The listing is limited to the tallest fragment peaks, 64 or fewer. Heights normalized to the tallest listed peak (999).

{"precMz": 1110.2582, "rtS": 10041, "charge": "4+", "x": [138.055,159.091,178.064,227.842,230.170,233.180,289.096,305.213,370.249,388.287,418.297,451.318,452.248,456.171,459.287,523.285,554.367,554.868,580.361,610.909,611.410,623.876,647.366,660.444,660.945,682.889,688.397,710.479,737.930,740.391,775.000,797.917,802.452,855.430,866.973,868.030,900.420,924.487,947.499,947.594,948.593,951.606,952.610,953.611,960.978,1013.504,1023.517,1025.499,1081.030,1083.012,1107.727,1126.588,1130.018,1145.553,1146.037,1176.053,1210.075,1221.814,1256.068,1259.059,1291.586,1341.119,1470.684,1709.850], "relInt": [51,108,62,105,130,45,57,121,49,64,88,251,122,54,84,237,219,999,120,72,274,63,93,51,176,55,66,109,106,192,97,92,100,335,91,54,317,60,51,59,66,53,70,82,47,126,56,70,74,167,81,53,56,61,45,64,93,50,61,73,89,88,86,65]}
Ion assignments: 451.318 [y1], 580.361 [y2], 740.391 [y3], 900.420 [y4], 1013.504 [y5], 1126.588 [y6], 418.297 [b1], 647.366 [b4], 682.889 [b8++], 797.917 [b10++], 1709.850 [b11], 855.430 [b11++], 960.978 [b13++], 1025.499 [b14++], 1083.012 [b15++], 1176.053 [b16++], 1256.068 [b17++], 1291.586 [b18++], 1341.119 [b19++], 456.171 [int(DPNE)], 159.091 [imm. W], 305.213 [cleaved tag]
Best candidate: (+304.21)-IGGDGNNK(+304.21)DDDPNEDWC(+57.02)AVC(+57.02)QNGGDLLC(+57.02)C(+57.02)EK(+304.21)
Reliability: high, 99%
Mods: a TMTpro tag on the N-terminus, a TMTpro tag on K8, carbamidomethylation on C17, carbamidomethylation on C20, carbamidomethylation on C28, carbamidomethylation on C29 and a TMTpro tag on K31
Precursor mass error: -3.4 ppm
Organism: Homo sapiens
Measured neutral mass: 4437.004 Da

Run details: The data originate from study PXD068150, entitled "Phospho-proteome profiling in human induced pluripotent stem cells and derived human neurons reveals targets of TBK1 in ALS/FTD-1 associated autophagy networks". The sample was obtained from Homo sapiens. Proteins were digested with trypsin. Precursor fragmentation: HCD.